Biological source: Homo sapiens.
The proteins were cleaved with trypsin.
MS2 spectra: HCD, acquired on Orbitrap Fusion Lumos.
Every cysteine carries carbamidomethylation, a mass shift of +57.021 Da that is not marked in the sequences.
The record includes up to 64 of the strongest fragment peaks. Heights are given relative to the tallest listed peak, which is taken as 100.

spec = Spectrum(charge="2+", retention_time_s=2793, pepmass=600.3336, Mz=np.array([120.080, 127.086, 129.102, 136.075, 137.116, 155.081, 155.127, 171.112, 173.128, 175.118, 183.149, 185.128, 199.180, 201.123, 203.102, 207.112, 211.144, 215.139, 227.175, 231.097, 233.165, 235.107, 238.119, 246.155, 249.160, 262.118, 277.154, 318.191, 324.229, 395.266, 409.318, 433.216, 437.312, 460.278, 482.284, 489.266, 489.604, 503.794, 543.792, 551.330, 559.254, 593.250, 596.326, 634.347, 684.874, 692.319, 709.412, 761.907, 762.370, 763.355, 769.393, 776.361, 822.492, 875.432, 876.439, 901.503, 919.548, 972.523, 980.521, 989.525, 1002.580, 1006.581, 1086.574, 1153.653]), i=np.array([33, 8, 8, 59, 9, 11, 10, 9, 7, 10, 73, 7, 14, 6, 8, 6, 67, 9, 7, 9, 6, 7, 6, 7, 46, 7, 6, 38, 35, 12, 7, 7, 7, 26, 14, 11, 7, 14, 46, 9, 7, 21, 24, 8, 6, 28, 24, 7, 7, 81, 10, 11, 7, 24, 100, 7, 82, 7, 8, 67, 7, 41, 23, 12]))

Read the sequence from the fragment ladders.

Taking the precursor at m/z 600.3336 with its charge of 2+, we get a neutral mass of 1198.653 Da.

y series, C-terminal end first, starting from the mass of water plus a proton (19.018):
y1 155.127: +136.109 = K(+8.01)
y2 318.191: +163.064 = Y
y3 433.216: +115.025 = D
y4 593.250: +160.034 = C(+57.02)
y5 692.319: +99.069 = V
y6 763.355: +71.036 = A
y7 876.439: +113.084 = L/I
y8 989.525: +113.086 = L/I
y9 1086.574: +97.049 = P
How far from the last y ion to MH+? 113.09 = L/I

b ladder, starting at 1.007 for a proton, read from the N-terminus:
b2 211.144: +210.137 = a gap consistent with L/I + P
b3 324.229: +113.085 = L/I
b4 437.312: +113.083 = L/I

The spectrum matches LPLLAVCDYK[+8.0142], whose calculated mass is 1198.651 Da. The mass differences alone cannot distinguish L from I.

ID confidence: high
Matched peaks:
y1 155.127
y2 318.191
y3 433.216
y4 593.250
y5 692.319
y6 763.355
y7 876.439
y8 989.525
y9 1086.574
y9^2 543.792
b2 211.144
b3 324.229
b4 437.312
y1-H2O 137.116
a2 183.149
a4 409.318
internal-AV 171.112
internal-LA 185.128
internal-LL-CO 199.180
internal-LL 227.175
internal-PLLA 395.266
immonium Y 136.075